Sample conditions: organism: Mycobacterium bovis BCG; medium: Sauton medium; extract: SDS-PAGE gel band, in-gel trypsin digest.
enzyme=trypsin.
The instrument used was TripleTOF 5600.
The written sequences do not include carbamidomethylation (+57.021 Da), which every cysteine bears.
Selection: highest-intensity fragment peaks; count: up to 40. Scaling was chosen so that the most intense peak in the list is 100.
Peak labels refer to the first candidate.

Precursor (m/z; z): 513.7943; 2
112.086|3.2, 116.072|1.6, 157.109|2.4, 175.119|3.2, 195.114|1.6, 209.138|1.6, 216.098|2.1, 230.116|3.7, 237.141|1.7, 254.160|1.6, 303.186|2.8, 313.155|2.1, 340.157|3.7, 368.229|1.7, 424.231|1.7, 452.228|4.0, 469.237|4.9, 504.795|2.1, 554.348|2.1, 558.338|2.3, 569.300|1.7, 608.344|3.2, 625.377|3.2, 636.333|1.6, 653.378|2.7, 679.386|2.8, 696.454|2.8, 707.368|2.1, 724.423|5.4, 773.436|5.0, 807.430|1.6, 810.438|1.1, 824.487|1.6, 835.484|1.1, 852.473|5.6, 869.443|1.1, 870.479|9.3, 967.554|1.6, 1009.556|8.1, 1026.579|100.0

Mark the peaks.
imm. R-NH3 at 112.086, y(1)-H2O at 157.109, y(1) at 175.119, b(2)-NH3 at 237.141, b(2) at 254.160, b(4)-NH3 at 452.228, precursor-H2O++ at 504.795, y(5) at 558.338, a(6) at 625.377, b(6) at 653.378, b(7) at 724.423, y(7) at 773.436, b(8) at 852.473, y(8) at 870.479, precursor at 1026.579

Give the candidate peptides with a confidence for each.
1. RPSQLAAQR - confident

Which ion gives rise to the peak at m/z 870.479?
At m/z 870.479 the ion is y(8), which denotes the last 8 residues (PSQLAAQR), charge 1+.

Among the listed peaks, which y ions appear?
y1, y5, y7 and y8.

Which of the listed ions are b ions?
b2, b6, b7 and b8.

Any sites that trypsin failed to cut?
Count: 0.